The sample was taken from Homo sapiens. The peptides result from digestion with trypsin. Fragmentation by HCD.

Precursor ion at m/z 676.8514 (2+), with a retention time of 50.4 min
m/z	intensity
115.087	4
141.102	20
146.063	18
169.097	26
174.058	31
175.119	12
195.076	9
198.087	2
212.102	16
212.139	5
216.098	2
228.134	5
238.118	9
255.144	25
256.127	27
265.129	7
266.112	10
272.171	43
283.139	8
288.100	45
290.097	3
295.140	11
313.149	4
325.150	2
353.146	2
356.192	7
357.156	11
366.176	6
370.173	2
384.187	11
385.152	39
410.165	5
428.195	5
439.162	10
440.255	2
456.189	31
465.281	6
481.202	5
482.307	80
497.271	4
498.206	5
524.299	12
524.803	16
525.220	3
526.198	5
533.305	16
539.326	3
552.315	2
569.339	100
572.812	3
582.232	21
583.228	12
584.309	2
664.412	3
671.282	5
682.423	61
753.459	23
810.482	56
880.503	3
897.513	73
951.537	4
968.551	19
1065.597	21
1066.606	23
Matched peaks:
m/z 175.12: y1
m/z 272.17: y2
m/z 482.31: y4
m/z 569.34: y5
m/z 682.42: y6
m/z 753.46: y7
m/z 810.48: y8
m/z 897.51: y9
m/z 968.55: y10
m/z 1065.60: y11
m/z 533.31: y11^2+
m/z 174.06: b1
m/z 288.10: b2
m/z 385.15: b3
m/z 456.19: b4
m/z 671.28: b7
m/z 255.14: y2-17
m/z 465.28: y4-17
m/z 552.32: y5-17
m/z 664.41: y6-18
m/z 440.26: y9-18^2+
m/z 524.30: y11-18^2+
m/z 439.16: b4-17
m/z 526.20: b5-17
m/z 582.23: b6-18
m/z 146.06: a1
m/z 357.16: a3
m/z 428.20: a4
m/z 141.10: int(PA-28)
m/z 169.10: int(PA)
m/z 198.09: int(ASG-18)
m/z 212.10: int(NP)
m/z 216.10: int(ASG)
m/z 238.12: int(PAS-18)
m/z 256.13: int(PAS)
m/z 283.14: int(NPA)
m/z 313.15: int(PASG)
m/z 370.17: int(NPAS)
m/z 384.19: int(PASGA)
m/z 497.27: int(PASGAL)
m/z 1066.61: y11 iso1
Best hit: (+42.01)-MNPASGALSPLPR (near certain)
PTMs: acetylation on the N-terminus | Formula: C58H97N17O18S | Explained intensity: 88% | Backbone bonds with an ion: 11 of 12 | Source protein: AMMECR1-like protein (AMMECR1L, Q6DCA0) | Location: 79-91 | Protein's organism: Homo sapiens | Residues whose order the peaks leave open: P10-L11